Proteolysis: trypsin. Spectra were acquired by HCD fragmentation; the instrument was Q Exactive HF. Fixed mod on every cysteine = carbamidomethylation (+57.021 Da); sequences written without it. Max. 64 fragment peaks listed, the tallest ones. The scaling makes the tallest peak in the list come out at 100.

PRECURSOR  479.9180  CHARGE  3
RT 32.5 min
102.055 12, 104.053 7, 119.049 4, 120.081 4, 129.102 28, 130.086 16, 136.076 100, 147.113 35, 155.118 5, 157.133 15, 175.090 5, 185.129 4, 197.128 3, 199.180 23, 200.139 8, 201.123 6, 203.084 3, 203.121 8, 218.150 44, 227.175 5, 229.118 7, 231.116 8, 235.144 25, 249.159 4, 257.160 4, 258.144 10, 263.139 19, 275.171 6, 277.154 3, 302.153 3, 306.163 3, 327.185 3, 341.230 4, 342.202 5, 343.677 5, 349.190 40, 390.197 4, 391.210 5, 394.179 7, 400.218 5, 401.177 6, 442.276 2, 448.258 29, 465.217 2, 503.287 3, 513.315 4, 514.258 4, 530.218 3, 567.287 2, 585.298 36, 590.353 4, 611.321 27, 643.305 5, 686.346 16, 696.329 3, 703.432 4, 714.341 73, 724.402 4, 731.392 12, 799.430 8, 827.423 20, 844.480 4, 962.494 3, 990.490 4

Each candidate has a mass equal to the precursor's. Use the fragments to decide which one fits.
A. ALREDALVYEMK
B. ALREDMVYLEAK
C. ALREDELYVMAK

Candidate C. Matched b and y ion counts: 4 for A, 5 for B and 13 for C.

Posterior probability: 99%
Fragment matches: {"102.055": "E immonium", "104.053": "M immonium", "129.102": "y1-H2O", "130.086": "y1-NH3", "136.076": "Y immonium", "147.113": "y1", "157.133": "a2", "175.090": "int. MA-CO", "185.129": "b2", "200.139": "y2-H2O", "201.123": "y2-NH3", "203.084": "int. MA", "203.121": "int. VM-CO", "218.150": "y2", "231.116": "int. VM", "235.144": "int. YV-CO", "249.159": "int. LY-CO", "263.139": "int. YV", "277.154": "int. LY", "302.153": "int. VMA", "306.163": "y5(2+)", "341.230": "b3", "349.190": "y3", "394.179": "int. YVM", "401.177": "int. RED", "448.258": "y4", "465.217": "int. YVMA", "514.258": "int. LRED", "530.218": "int. REDE", "567.287": "b5-H2O", "585.298": "b5", "611.321": "y5", "686.346": "a6", "696.329": "b6-H2O", "714.341": "b6", "724.402": "y6", "799.430": "a7", "827.423": "b7", "962.494": "a8", "990.490": "b8"}
Another precursor seems to contribute: IIDIIDQK [z=2] - b2 227.175, y2 275.171, b3 342.202, y3 390.197, y6 731.392, y7 844.480